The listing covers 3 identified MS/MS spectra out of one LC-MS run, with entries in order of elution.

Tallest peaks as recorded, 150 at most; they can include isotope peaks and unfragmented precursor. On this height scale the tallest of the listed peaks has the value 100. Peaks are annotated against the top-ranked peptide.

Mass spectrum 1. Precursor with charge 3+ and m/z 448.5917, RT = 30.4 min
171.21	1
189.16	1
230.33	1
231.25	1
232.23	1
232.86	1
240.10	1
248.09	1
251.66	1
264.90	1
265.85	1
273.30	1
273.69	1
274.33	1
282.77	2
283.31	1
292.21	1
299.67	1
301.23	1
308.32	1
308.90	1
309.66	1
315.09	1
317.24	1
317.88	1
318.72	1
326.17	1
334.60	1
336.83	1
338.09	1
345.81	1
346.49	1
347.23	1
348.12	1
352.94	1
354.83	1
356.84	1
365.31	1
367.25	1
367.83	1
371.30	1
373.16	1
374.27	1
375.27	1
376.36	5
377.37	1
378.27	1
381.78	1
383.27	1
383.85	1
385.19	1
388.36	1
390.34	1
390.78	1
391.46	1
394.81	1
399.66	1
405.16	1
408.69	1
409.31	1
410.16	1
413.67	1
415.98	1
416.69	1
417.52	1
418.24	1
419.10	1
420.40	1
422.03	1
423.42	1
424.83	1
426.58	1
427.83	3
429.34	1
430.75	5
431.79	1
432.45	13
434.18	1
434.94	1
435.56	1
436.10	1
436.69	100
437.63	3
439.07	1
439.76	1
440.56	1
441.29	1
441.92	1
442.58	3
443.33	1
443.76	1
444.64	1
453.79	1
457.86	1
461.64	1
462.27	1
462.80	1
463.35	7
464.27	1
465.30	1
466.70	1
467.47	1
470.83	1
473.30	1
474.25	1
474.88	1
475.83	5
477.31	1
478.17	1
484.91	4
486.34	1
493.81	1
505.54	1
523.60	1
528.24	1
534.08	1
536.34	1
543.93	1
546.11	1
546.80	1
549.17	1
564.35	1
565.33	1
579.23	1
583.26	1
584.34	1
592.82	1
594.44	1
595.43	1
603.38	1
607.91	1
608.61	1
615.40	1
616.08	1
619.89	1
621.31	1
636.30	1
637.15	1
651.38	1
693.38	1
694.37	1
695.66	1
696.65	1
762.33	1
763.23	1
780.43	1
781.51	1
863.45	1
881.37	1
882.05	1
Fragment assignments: y1 = 376.36, y1 isotope = 377.37, b7-H2O++ = 432.45, p-H2O+++ = 442.58, y2 = 463.35, y2 isotope = 464.27, b8-H2O++ = 475.83, b8++ = 484.91
Peptide matches:
- (tmt)-TFTGGSTSK(tmt)	probable, 90%
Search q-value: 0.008
From protein: Phycobiliprotein ApcE (apcE, B1X3X8)
Protein positions: 115-123
Observed mass: 1342.753 Da
Stretches of unproven order: T1-T7

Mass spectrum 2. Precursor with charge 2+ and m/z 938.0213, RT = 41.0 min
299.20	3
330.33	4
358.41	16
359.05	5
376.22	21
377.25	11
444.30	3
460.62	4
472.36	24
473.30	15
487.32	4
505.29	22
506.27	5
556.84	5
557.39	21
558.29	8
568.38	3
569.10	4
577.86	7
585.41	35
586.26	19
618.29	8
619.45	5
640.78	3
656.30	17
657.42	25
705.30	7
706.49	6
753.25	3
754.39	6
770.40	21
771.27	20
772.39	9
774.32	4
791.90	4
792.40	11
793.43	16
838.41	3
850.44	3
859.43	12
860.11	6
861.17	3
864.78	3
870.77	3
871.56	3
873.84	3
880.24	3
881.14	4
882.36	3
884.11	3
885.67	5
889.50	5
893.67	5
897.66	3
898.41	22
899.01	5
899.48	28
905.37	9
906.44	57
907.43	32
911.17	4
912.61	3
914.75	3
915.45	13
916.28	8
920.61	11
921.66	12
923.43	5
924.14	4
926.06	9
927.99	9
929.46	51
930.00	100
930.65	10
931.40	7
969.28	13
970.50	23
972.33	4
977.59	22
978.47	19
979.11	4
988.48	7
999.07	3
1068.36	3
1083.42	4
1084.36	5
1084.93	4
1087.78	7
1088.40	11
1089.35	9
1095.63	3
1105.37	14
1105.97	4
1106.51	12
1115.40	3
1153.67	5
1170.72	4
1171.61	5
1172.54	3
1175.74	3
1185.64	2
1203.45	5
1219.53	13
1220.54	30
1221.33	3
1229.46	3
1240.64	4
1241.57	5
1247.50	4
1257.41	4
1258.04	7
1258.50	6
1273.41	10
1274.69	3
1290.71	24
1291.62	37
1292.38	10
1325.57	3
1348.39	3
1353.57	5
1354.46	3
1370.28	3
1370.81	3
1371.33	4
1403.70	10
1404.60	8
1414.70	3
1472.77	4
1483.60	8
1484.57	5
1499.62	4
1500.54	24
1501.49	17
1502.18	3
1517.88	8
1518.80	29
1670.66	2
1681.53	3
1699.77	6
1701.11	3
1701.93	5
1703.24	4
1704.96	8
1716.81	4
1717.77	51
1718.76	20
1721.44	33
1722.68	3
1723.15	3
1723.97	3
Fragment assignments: y1 = 376.22, a2 = 444.30, b2 = 472.36, y2-H2O = 487.32, y2 = 505.29, y2 isotope = 506.27, a3 = 557.39, b3-NH3 = 568.38, b3 = 585.41, y3 = 618.29, b4 = 656.30, b5 = 770.40, y5 = 792.40, y6-NH3 = 889.50, b6 = 898.41, y6 = 906.44, y6 isotope = 907.43, p-H2O++ = 929.46, p-NH3++ = 930.00, y7 = 977.59, b9 = 1170.72, y9 = 1219.53, b10-NH3 = 1240.64, y10 = 1290.71, b11 = 1370.81, y11 = 1403.70, y11 isotope = 1404.60, y12 = 1517.88
Peptide matches:
- (tmt)-QNIANQANSSIEK(tmt)	confident, 99%
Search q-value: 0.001
From protein: Transketolase (PCC_0465, B1X4N5)
Protein positions: 528-540
Observed mass: 1874.028 Da
Stretches of unproven order: none

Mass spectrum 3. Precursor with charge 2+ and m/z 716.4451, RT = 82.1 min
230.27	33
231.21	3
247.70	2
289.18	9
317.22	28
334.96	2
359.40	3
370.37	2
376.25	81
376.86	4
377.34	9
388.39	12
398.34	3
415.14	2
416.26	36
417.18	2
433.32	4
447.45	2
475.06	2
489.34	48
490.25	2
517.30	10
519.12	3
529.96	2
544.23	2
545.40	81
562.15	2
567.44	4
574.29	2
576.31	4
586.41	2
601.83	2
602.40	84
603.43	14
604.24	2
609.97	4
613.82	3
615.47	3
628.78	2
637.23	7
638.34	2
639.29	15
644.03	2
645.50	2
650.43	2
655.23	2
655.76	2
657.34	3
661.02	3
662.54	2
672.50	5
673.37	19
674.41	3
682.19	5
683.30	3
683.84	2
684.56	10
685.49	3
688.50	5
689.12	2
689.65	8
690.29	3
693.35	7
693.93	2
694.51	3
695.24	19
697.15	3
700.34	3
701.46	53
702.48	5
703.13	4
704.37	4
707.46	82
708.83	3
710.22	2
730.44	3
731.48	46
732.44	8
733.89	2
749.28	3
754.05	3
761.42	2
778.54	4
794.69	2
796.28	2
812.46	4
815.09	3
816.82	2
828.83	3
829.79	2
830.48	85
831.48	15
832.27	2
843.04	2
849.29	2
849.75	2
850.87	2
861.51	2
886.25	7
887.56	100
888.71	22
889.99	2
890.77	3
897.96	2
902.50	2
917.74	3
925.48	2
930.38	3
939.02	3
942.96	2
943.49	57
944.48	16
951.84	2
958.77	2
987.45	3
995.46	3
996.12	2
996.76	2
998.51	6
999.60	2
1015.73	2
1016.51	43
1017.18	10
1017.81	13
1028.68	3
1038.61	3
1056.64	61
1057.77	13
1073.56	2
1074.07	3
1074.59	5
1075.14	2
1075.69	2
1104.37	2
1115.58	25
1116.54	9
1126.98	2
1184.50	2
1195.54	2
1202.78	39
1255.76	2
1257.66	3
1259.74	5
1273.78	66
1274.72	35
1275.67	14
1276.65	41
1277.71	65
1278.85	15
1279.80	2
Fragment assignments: a1 = 289.18, b1 = 317.22, y1 = 376.25, a2 = 388.39, b2-H2O = 398.34, b2 = 416.26, b2 isotope = 417.18, y2 = 489.34, y2 isotope = 490.25, a3 = 517.30, b3 = 545.40, a4 = 574.29, y3 = 602.40, y3 isotope = 603.43, a5 = 673.37, b5 = 701.46, b5 isotope = 702.48, p-H2O++ = 707.46, y4 = 731.48, y4 isotope = 732.44, y5 or b6 = 830.48, y6 = 887.56, y6 isotope = 888.71, b7 = 943.49, b7 isotope = 944.48, y7 = 1016.51, b8-H2O = 1038.61, b8 = 1056.64, b8 isotope = 1057.77, y8 = 1115.58, y8 isotope = 1116.54
Peptide matches:
- (tmt)-SVEGVELLK(tmt)	confident, 99%
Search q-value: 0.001
From protein: DNA-directed RNA polymerase subunit beta'' (rpoC2, B1X3M8)
Protein positions: 815-823
Observed mass: 1430.876 Da
Stretches of unproven order: G4-V5

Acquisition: Species sampled: Paulinella chromatophora. Spatial proteomics (LOPIT-DC) of the amoeba Paulinella chromatophora to map protein localisation, including the recently acquired photosynthetic chromatophore organelle. Four independent cultures were lysed and fractionated by differential ultracentrifugation into 10 fractions plus whole cell lysate, which were TMT-labelled and pooled per replicate. Sample conditions: material: cells; channels: 10 differential centrifugation fractions plus whole cell lysate. Enzyme used for proteolysis: trypsin. The fragmentation method was CID, and the measurements were made on Orbitrap Fusion Lumos. Fragment m/z values are accurate only to about 0.5.